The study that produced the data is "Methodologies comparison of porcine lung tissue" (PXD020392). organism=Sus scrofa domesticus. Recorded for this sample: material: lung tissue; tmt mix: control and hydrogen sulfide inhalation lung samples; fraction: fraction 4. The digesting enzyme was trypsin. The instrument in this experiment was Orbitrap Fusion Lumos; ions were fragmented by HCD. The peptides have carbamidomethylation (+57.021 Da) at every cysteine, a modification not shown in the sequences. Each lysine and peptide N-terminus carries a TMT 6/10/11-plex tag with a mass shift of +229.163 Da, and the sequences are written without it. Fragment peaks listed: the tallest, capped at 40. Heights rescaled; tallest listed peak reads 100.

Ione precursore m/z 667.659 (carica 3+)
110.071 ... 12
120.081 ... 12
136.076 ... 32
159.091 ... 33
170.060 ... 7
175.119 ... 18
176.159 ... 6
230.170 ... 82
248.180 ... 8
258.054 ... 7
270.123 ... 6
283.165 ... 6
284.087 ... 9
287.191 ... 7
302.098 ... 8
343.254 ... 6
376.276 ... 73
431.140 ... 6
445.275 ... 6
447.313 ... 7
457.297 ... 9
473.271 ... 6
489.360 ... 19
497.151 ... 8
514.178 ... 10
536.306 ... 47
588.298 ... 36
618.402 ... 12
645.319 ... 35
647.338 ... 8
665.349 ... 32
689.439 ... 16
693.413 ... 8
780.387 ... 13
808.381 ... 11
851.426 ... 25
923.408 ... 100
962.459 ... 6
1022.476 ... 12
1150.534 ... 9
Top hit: GWDGYDVQWECK, high
Modified residues: only the fixed ones; Calculated mass: 1999.9504 Da; Cleavages seen: 11 of 11; Precursor neutral mass: 1999.955 Da
Annotation:
136.076: immonium Y
159.091: immonium W
230.170: whole tag
287.191: b1
376.276: y1
445.275: a2
473.271: b2
536.306: y2
588.298: b3
645.319: b4
647.338: y3-H2O
665.349: y3
780.387: a5
808.381: b5
851.426: y4
923.408: b6
962.459: y5-NH3
1022.476: b7
1150.534: b8